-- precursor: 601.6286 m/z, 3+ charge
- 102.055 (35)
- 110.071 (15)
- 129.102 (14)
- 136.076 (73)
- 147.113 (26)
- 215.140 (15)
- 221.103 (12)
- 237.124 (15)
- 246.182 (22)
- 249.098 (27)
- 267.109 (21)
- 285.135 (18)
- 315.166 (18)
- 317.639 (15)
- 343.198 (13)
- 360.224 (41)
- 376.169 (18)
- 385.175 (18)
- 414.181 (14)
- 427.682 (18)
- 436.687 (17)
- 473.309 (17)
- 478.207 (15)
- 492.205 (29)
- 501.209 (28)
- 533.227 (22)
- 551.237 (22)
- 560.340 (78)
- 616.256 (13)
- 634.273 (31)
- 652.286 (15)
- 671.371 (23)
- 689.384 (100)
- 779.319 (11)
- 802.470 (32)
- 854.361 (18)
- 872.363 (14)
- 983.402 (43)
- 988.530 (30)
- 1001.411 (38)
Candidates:
  EHFHTYGEIESINVK (very high, 99%)
Modified residues: none
Calculated monoisotopic mass: 1801.8635 Da
Share of listed intensity explained: 89%
Cleavages seen: 13 of 14
Order taken from the database: E1-H2
Peak assignments:
102.055: a1
110.071: imm H
129.102: y1-H2O
136.076: imm Y
147.113: y1
246.182: y2
249.098: b2-H2O
267.109: b2
285.135: int(HF)
315.166: int(SIN)
317.639: b5-H2O(2+)
343.198: y3-NH3
360.224: y3
414.181: b3
427.682: b7-H2O(2+)
436.687: b7(2+)
473.309: y4
492.205: b8-H2O(2+)
501.209: b8(2+)
533.227: b4-H2O
551.237: b4
560.340: y5
634.273: b5-H2O
652.286: b5
671.371: y6-H2O
689.384: y6
802.470: y7
854.361: b7-H2O
872.363: b7
983.402: b8-H2O
988.530: y9
1001.411: b8

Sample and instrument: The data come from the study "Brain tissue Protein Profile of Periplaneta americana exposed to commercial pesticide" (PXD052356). The sample was prepared from Periplaneta americana. Sample conditions: material: brain tissue; treatment: commercial pesticide (Laxman Rekha). Peptides were generated by digestion with trypsin. The fragmentation method was HCD, and the measurements were made on Q Exactive.